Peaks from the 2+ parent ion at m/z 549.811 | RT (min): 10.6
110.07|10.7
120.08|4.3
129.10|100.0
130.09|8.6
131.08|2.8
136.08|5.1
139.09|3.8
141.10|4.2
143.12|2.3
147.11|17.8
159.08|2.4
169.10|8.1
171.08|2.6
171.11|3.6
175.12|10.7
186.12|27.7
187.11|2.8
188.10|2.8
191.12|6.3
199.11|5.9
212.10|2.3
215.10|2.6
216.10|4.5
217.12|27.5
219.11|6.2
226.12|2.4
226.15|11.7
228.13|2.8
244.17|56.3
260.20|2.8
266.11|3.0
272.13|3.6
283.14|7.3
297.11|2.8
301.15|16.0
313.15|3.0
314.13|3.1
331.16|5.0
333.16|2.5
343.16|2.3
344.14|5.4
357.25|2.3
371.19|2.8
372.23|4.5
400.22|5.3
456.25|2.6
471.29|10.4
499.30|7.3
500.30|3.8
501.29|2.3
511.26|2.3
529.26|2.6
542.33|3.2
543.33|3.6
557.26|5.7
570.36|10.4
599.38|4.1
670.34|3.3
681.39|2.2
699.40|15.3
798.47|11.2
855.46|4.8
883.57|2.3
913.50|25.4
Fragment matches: y1 = 147.11, y2 = 244.17, y3 = 357.25, y4 = 471.29, y5 = 570.36, y6 = 699.40, y7 = 798.47, b2 = 187.11, b3 = 301.15, b4 = 400.22, b5 = 529.26, b8 = 855.46, y1-H2O = 129.10, y1-NH3 = 130.09, y2-H2O = 226.15, y6-H2O = 681.39, b2-H2O = 169.10, b3-H2O = 283.14, int. NVE = 343.16, int. EVNL = 456.25
Rank 1: SVNVEVNLPK - confident, 99%
Modified residues: none
Formula: C48H83N13O16
Matched intensity: 55%
Bonds covered: 8 of 9
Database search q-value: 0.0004
Residues whose order the peaks leave open: S1-V2

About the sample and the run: enzyme=trypsin. Acquisition instrument: Q Exactive.